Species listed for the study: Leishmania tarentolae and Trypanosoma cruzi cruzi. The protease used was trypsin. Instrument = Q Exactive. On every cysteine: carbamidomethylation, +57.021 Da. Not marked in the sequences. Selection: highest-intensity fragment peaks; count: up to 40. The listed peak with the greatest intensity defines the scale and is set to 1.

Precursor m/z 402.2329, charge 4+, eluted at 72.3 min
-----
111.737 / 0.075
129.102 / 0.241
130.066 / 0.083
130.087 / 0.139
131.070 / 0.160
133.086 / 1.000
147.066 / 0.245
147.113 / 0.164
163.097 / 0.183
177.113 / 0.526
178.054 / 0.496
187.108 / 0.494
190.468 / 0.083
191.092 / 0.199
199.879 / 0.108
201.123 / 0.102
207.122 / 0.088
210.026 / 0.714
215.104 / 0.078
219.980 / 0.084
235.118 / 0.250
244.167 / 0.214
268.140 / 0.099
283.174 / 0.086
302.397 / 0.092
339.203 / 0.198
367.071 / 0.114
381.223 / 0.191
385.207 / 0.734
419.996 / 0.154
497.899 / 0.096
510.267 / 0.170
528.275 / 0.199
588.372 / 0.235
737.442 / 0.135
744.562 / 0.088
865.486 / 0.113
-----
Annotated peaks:
| m/z | ion |
|---|---|
| 129.102 | y1-H2O |
| 130.087 | y1-NH3 |
| 147.113 | y1 |
| 244.167 | y2 |
| 268.140 | b2-H2O |
| 381.223 | y3 |
| 510.267 | b4-H2O |
| 528.275 | b4 |
| 737.442 | y6 |
Putative peptide: ERLELVESIRHPK
ID confidence: very likely, 90%
Modified residues: none; Bond coverage: 5 of 12; Species: Leishmania tarentolae; Precursor neutral mass: 1604.902 Da; Order not fixed by the main ion series: E1-E4, L5-E7, S8-R10